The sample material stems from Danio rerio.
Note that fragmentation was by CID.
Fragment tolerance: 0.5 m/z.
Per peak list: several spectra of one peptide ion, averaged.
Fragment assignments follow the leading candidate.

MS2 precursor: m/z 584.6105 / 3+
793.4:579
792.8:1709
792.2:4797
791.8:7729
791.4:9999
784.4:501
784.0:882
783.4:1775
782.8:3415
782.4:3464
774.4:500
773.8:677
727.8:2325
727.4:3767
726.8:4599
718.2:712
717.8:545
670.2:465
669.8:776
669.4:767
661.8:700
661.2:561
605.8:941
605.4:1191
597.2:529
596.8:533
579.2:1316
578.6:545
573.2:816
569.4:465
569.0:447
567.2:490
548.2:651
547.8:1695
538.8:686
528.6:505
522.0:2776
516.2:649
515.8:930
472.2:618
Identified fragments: 472.2 (y_4); 547.8 (y_9 2+); 605.4 (y_10 2+); 669.4 (y_11 2+); 726.8 (y_12 2+); 791.4 (y_13 2+)
What it could be: {"GIEDQDNWHGKPMPK": "confident"}
Modifications: none
Molecular formula: C76H114N22O24S
Theoretical neutral mass: 1750.8097 Da
Matched intensity: 28%
Bond coverage: 6 of 14
Residues whose order the peaks leave open: G1-I2, N7-K11, P12-K15